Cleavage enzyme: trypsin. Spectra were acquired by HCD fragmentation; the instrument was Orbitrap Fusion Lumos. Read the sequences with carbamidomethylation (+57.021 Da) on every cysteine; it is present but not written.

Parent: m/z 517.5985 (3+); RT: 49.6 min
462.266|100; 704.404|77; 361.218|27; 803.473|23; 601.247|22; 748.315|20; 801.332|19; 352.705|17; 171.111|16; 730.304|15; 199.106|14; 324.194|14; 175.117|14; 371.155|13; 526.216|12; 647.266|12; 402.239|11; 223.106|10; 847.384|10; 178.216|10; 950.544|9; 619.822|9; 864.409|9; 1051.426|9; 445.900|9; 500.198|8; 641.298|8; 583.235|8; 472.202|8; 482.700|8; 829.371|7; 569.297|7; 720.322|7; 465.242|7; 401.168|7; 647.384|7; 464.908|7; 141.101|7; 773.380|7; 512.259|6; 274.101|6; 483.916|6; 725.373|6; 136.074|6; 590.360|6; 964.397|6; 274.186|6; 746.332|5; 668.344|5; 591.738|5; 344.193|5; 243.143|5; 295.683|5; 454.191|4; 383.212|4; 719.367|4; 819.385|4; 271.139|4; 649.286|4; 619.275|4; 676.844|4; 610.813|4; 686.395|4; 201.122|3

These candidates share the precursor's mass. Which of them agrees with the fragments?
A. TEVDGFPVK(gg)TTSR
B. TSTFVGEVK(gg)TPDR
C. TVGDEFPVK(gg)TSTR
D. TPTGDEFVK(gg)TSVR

D (TPTGDEFVK(gg)TSVR).

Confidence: very strong
Annotated peaks:
- 171.111: a(2)
- 175.117: y(1)
- 199.106: b(2)
- 274.101: internal TGD
- 274.186: y(2)
- 344.193: y(3)-NH3
- 352.705: y(5)++
- 361.218: y(3)
- 371.155: internal PTGD
- 402.239: y(6)++
- 454.191: b(5)-H2O
- 462.266: y(4)
- 472.202: b(5)
- 483.916: y(12)+++
- 500.198: internal PTGDE
- 583.235: b(6)-H2O
- 601.247: b(6)
- 647.266: internal PTGDEF
- 676.844: y(11)++
- 686.395: y(5)-H2O
- 704.404: y(5)
- 720.322: a(7)
- 725.373: y(12)++
- 730.304: b(7)-H2O
- 748.315: b(7)
- 803.473: y(6)
- 819.385: a(8)
- 829.371: b(8)-H2O
- 847.384: b(8)
- 950.544: y(7)